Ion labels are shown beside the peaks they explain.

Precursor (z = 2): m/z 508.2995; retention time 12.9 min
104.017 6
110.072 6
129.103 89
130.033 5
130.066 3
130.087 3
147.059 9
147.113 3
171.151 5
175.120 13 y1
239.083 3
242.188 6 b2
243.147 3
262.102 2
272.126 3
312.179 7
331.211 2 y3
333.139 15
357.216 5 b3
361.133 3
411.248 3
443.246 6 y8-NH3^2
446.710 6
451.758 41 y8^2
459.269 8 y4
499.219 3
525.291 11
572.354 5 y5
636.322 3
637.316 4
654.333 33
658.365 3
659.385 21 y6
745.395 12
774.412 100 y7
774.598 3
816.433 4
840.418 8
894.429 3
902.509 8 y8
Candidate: IKDSLQVGR
Chance of being right: 99%
Could also be: n/a
Modified residues: none
Molecular formula: C43H78N14O14
Monoisotopic mass: 1014.5822 Da
Bonds covered: 7 of 8
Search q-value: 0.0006
Protein match: Selenium metabolism protein YedF (SAMN02745219_00059, A0A1M6A913)

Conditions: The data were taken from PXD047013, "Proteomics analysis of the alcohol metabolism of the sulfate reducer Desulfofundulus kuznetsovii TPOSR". The sample material stems from Desulfofundulus sp. TPOSR. The digestion used trypsin. These are HCD spectra acquired on Orbitrap Exploris 480.